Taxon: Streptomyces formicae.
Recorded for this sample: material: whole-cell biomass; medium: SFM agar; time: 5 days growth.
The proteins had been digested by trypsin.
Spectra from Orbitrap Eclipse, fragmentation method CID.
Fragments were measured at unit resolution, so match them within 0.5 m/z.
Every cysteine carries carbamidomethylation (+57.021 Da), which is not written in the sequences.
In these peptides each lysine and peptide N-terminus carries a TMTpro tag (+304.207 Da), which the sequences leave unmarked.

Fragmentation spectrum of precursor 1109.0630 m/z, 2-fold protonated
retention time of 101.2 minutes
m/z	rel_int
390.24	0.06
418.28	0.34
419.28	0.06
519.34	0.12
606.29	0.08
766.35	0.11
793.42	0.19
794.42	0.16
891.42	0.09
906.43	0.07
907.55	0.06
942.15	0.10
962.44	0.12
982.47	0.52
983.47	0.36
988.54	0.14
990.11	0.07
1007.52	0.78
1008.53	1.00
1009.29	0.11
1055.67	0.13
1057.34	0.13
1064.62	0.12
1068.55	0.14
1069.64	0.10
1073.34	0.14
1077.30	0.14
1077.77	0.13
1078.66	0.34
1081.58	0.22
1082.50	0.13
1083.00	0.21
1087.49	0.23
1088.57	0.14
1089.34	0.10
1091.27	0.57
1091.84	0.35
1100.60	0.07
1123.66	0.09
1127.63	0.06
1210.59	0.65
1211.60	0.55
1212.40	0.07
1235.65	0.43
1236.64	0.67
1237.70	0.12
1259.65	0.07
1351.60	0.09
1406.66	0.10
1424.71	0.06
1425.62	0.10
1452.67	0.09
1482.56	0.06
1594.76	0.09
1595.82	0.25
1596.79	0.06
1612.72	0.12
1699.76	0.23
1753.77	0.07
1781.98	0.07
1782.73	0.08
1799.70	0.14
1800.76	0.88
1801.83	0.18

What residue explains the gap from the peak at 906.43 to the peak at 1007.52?
Subtraction gives 101.09, which matches the residue mass of threonine (T) (101.05).

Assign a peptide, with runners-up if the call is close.
ITSCTDLDTLGLWFDR
P(correct): 0.99

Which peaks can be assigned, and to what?
793.42 y6 | 906.43 y7 | 1007.52 y8 | 1235.65 y10 | 1799.70 y15 | 418.28 b1 | 519.34 b2 | 766.35 b4 | 982.47 b6 | 1210.59 b8 | 1424.71 b10 | 1781.98 y15-18 | 1782.73 y15-17 | 891.42 y15-18^2 | 1406.66 b10-18 | 390.24 a1 | 1594.76 b12 or y13-17 | 983.47 b6 13C | 1211.60 b8 13C

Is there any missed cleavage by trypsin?
No missed cleavages.

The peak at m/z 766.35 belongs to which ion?
m/z 766.35 is assigned as b4, that is, the first 4 residues (ITSC), charge 1+.

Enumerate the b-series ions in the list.
b1, b2, b4, b6, b8 and b10.